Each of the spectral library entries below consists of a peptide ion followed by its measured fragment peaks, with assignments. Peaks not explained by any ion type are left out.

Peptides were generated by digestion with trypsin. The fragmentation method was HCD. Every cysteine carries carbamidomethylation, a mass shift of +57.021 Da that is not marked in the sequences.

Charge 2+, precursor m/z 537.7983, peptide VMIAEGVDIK
[84.05, 104] "Imm-E-H2O"
[84.08, 106] "Imm-K-NH3"
[86.10, 999] "Imm-L/I"
[102.06, 88] "Imm-E"
[104.05, 181] "Imm-M"
[129.10, 129] "y1-H2O"
[130.09, 72] "y1-NH3"
[147.11, 183] "y1"
[157.13, 60] "internal IA-CO"
[185.13, 81] "internal IA"
[201.09, 55] "internal AE"
[203.12, 870] "a2"
[217.14, 138] "internal MI-CO"
[231.12, 460] "b2"
[245.13, 38] "internal MI"
[260.20, 193] "y2"
[272.12, 45] "internal GVD"
[344.20, 40] "b3"
[375.22, 122] "y3"
[401.17, 56] "internal EGVD"
[531.31, 135] "y5"
[660.36, 143] "y6"
[731.39, 362] "y7"
[844.48, 317] "y8"
Match probability: 0.99